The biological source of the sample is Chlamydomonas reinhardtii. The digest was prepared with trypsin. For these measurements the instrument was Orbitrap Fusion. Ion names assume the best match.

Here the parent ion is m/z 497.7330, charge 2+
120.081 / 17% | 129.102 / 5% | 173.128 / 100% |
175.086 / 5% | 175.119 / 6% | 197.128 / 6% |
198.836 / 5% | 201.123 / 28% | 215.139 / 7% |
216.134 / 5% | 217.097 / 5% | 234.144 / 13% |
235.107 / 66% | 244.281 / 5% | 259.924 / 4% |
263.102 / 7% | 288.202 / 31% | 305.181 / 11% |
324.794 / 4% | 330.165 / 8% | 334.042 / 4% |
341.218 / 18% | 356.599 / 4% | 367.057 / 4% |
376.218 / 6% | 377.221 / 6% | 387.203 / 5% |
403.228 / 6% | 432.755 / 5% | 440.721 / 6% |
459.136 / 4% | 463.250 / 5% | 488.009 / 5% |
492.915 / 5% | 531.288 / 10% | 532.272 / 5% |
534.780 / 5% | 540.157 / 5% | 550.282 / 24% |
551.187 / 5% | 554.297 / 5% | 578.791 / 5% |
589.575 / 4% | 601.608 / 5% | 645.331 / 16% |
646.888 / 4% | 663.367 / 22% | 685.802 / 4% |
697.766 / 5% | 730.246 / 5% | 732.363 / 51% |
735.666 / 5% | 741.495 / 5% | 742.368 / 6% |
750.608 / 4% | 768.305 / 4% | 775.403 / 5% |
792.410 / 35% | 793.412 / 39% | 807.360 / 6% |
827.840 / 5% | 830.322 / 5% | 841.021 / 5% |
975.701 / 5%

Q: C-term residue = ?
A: Arginine, written R.

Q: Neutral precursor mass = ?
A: Subtract 1.00728 from the m/z and multiply the result by 2: 993.451 Da.

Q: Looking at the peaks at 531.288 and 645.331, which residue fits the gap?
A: Peak-to-peak difference 114.043; matches asparagine (N), residue mass 114.043.

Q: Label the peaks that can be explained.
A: 175.119 is y1, 288.202 is y2, 403.228 is y3, 531.288 is y4, 645.331 is y5, 732.363 is y6, 263.102 is b2, 235.107 is a2, 120.081 is immonium F

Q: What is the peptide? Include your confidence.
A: DFSNQDLR
Match probability: 99%
Close rivals: none found

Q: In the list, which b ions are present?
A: b2.